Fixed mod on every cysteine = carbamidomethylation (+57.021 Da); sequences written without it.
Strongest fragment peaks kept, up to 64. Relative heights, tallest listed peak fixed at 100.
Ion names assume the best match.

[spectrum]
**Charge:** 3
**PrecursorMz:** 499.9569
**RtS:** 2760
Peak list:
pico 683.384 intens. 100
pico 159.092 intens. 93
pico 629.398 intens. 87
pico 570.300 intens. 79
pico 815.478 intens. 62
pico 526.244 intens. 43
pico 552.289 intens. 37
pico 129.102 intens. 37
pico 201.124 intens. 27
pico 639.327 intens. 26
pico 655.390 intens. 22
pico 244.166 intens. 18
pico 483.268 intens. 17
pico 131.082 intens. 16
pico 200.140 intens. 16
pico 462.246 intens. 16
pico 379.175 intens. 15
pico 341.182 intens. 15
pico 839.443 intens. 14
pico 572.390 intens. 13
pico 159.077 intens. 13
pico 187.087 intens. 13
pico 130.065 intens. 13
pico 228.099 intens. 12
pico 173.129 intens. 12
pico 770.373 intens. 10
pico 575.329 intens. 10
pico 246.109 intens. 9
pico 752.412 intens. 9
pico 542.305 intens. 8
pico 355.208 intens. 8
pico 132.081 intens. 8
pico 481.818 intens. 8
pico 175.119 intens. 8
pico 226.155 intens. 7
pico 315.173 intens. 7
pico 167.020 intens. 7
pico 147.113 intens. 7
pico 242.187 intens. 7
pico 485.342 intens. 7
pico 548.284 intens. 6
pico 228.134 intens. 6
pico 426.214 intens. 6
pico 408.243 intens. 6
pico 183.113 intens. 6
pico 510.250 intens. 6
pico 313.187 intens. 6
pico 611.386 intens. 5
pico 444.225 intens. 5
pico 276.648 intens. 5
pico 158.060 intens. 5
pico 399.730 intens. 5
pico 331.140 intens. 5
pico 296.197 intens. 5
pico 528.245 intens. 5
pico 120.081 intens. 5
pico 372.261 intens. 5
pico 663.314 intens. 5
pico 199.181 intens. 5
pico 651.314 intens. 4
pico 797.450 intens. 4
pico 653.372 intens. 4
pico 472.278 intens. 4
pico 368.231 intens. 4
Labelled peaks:
147.113,y(1)
244.166,y(2)
372.261,y(3)
485.342,y(4)
629.398,y(6)
815.478,y(7)
408.243,y(7)²⁺
355.208,b(3)
483.268,b(4)
570.300,b(5)
683.384,b(6)
129.102,y(1)-H2O
226.155,y(2)-H2O
611.386,y(6)-H2O
399.730,y(7)-NH3²⁺
552.289,b(5)-H2O
276.648,b(5)-H2O²⁺
542.305,a(5)
655.390,a(6)
173.129,SL-CO internal
183.113,SL-H2O internal
200.140,VQ-CO internal
201.124,SL internal
228.134,VQ internal
242.187,LK internal
331.140,WGS internal
444.225,SLWG internal
159.092,immonium W
Best hit: (+42.01)-RGVQSLWGSLKPK (0.99)
PTMs: acetylation on the N-terminus
Calculated mass: 1496.8463 Da
Mass error: +1.7 ppm
Matched intensity: 66%
Bonds covered: 9 of 12
Organism: Homo sapiens
Precursor neutral mass: 1496.849 Da

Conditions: The specimen is from Homo sapiens. Protease used: trypsin. MS/MS fragmentation: HCD.